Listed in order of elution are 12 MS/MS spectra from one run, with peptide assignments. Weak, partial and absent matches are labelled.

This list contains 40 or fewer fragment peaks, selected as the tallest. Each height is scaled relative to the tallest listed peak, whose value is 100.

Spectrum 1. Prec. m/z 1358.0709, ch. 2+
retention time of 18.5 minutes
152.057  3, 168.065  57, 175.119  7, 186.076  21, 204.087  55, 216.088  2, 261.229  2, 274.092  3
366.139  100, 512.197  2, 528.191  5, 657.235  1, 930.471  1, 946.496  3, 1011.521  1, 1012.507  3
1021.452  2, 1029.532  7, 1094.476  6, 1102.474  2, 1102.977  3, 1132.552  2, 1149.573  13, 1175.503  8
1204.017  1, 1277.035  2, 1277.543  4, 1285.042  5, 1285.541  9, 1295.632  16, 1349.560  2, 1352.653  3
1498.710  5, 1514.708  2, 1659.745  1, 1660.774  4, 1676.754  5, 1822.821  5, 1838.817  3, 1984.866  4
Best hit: none found
Neutral mass: 2714.127 Da

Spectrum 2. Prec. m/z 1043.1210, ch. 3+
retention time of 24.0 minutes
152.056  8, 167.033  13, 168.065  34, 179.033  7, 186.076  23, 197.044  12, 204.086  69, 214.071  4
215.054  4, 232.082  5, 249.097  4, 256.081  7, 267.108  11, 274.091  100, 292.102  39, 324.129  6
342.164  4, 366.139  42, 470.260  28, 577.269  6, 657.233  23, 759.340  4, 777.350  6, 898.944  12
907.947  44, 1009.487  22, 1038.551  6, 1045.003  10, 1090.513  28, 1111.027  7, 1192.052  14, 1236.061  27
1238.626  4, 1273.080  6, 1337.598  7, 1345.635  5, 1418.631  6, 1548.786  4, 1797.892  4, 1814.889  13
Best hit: no peptide assigned
Neutral mass: 3126.341 Da

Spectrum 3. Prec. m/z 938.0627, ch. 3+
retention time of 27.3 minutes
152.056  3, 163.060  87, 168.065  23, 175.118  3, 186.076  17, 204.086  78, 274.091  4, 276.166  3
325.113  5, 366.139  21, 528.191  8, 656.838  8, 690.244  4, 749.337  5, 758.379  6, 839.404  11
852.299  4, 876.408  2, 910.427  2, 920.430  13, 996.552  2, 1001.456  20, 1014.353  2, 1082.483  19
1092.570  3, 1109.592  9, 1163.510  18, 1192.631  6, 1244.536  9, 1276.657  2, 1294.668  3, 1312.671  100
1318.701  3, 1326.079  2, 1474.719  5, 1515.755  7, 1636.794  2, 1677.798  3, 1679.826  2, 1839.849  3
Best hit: GSLSYLNVTR plus an N-glycan near 1703 Da; its composition is open (confidence 0.90)
Neutral mass: 2811.166 Da
Explained peaks: 168.065 ox HexNAc-2H2O, 175.118 y1, 186.076 ox HexNAc-H2O, 204.086 ox HexNAc, 276.166 y2, 366.139 ox HexHexNAc, 528.191 ox Hex2HexNAc, 656.838 Y1^2, 758.379 Y2^2, 839.404 Y3^2, 920.430 Y4^2, 1001.456 Y5^2, 1109.592 Y0, 1312.671 Y1, 1515.755 Y2, 1677.798 Y3, 1839.849 Y4

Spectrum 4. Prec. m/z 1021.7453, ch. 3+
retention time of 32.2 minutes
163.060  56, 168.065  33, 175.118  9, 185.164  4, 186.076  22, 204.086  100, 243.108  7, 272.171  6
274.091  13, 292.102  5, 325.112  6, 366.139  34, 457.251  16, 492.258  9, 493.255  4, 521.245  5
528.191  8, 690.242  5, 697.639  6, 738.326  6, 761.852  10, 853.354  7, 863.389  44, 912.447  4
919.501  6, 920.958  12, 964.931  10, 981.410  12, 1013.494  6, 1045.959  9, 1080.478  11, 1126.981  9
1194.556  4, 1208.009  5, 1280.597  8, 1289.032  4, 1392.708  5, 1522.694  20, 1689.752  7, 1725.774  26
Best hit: NQSLVQDMDSMVR carrying about 1541 Da of N-glycan of unsettled composition (confidence 0.90)
Neutral mass: 3062.214 Da
Explained peaks: 168.065 ox HexNAc-2H2O, 175.118 y1, 186.076 ox HexNAc-H2O, 204.086 ox HexNAc, 243.108 b2, 366.139 ox HexHexNAc, 492.258 y4, 528.191 ox Hex2HexNAc, 697.639 Y3^3, 738.326 y6, 761.852 Y0^2, 853.354 y7, 863.389 Y1^2, 964.931 Y2^2, 981.410 y8, 1045.959 Y3^2, 1080.478 y9, 1126.981 Y4^2, 1208.009 Y5^2, 1280.597 y11, 1522.694 Y0, 1725.774 Y1

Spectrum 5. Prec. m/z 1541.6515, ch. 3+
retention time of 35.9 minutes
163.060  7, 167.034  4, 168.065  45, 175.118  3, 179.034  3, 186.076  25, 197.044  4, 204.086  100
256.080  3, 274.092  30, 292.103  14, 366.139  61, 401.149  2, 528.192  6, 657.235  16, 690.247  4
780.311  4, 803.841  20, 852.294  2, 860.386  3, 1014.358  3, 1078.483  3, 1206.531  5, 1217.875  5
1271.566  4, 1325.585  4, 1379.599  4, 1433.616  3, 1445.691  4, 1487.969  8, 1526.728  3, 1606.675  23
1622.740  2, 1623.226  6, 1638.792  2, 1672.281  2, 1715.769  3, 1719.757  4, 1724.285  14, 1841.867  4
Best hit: NHTYNTYIGQGYIIPGMDQGLQGAC[+57.0215]MGER with an N-glycan of about 1378 Da, composition not settled (confidence 0.90)
Neutral mass: 4621.933 Da
Explained peaks: 168.065 ox HexNAc-2H2O, 175.118 y1, 186.076 ox HexNAc-H2O, 204.086 ox HexNAc, 366.139 ox HexHexNAc, 401.149 int. PGMD, 528.192 ox Hex2HexNAc, 780.311 y7, 803.841 y15^2, 860.386 y16^2, 1078.483 y10, 1206.531 y11, 1271.566 Y3^3, 1325.585 Y4^3, 1379.599 Y5^3, 1606.675 y15, 1622.740 Y0^2, 1638.792 b14, 1719.757 y16, 1724.285 Y1^2

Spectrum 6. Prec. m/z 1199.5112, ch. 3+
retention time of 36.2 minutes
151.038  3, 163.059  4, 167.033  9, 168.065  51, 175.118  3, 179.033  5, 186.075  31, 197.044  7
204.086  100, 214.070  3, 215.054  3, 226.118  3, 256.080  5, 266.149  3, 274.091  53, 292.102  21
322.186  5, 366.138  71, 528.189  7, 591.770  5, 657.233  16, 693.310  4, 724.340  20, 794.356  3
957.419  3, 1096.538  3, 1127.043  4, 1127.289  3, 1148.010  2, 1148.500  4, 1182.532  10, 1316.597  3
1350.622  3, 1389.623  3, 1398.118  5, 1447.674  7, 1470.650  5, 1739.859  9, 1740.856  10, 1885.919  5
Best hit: VQN[+2059.7349]VSVLSIC[+57.0215]DFR (confidence 0.90)
Mods: an N-glycan of composition HexNAc4Hex5Fuc1NeuAc1 on N3 and carbamidomethylation on C10 | Formula: C145H238N24O78S | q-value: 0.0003 | Neutral mass: 3595.512 Da | Order taken from the database: V1-V4, S5-D11
Explained peaks: 168.065 ox HexNAc-2H2O, 175.118 y1, 186.075 ox HexNAc-H2O, 204.086 ox HexNAc, 274.091 ox NeuAc-H2O, 292.102 ox NeuAc, 322.186 y2, 366.138 ox HexHexNAc, 528.189 ox Hex2HexNAc, 657.233 ox HexHexNAcNeuAc, 693.310 y5-NH3, 1096.538 y9, 1739.859 Y1, 1740.856 Y1 isotope, 1885.919 Y1+Fuc

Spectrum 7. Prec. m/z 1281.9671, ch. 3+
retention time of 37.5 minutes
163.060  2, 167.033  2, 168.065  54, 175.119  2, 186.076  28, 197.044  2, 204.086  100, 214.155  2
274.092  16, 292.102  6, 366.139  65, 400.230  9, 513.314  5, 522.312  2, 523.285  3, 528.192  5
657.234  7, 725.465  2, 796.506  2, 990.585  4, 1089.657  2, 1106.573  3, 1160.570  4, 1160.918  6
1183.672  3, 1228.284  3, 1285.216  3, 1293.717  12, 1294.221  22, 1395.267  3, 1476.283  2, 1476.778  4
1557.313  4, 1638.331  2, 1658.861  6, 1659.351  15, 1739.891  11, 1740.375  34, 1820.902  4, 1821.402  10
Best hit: QLINALQINNTAVGHALVLPAGR with an N-glycan of about 1461 Da, composition not settled (confidence 0.90)
Neutral mass: 3842.879 Da
Explained peaks: 168.065 ox HexNAc-2H2O, 175.119 y1, 186.076 ox HexNAc-H2O, 204.086 ox HexNAc, 214.155 a2, 366.139 ox HexHexNAc, 400.230 y4, 513.314 y5, 523.285 b5-NH3, 528.192 ox Hex2HexNAc, 725.465 y7, 796.506 y8, 990.585 y10, 1089.657 y11, 1293.717 Y1^2, 1294.221 Y1^2 isotope, 1395.267 Y2^2, 1476.283 Y3^2, 1476.778 Y3^2 isotope, 1557.313 Y4^2, 1638.331 Y5^2

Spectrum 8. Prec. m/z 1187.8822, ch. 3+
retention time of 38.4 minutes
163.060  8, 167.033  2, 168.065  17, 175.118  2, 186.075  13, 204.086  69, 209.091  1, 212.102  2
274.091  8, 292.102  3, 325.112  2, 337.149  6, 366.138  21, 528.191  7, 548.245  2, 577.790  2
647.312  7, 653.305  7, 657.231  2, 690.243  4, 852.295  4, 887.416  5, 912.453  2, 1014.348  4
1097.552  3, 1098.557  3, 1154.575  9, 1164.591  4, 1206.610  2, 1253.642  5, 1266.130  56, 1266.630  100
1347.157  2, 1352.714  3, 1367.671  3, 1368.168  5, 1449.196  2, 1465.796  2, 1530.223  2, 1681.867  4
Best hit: not identified
Neutral mass: 3560.625 Da

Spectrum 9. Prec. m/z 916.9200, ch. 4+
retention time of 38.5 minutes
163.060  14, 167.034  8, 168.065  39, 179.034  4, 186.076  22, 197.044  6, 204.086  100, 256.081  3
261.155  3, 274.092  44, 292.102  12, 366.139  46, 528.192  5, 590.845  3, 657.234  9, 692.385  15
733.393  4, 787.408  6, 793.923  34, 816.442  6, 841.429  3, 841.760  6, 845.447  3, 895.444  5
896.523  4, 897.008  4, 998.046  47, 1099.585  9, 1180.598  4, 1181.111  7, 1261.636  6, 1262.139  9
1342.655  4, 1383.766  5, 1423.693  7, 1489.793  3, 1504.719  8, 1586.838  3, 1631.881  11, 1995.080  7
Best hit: no peptide assigned
Neutral mass: 3663.651 Da

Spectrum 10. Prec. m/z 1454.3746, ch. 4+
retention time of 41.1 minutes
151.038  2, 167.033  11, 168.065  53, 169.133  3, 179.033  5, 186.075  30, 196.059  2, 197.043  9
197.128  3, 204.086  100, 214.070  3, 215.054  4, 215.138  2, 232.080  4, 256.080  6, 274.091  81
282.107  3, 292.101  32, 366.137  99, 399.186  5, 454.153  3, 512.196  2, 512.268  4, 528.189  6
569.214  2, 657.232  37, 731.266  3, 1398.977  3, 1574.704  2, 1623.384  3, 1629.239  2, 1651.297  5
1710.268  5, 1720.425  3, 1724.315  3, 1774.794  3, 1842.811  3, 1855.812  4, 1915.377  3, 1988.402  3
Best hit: unassigned
Neutral mass: 5813.469 Da

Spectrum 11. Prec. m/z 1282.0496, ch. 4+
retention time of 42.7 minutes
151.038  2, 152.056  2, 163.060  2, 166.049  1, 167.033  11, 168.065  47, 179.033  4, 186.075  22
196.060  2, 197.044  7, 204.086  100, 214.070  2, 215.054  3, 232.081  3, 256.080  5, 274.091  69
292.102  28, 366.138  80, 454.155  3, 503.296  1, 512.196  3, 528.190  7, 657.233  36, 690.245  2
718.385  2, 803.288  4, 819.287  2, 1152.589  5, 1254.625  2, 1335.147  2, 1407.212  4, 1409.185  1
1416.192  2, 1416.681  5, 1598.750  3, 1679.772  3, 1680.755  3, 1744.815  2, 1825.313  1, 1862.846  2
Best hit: unassigned
Neutral mass: 5124.169 Da

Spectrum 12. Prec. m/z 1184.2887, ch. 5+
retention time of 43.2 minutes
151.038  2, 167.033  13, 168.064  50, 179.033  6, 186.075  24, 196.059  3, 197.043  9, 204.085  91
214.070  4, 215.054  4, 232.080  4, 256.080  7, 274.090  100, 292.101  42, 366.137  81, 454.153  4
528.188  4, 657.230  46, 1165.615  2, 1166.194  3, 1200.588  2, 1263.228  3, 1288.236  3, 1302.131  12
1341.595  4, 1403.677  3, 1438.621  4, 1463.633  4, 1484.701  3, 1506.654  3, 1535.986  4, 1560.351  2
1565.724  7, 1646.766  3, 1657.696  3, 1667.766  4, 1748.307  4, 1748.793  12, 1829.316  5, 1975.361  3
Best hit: no peptide assigned
Neutral mass: 5916.407 Da

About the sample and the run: The protease used was trypsin. MS2 fragmentation method: HCD.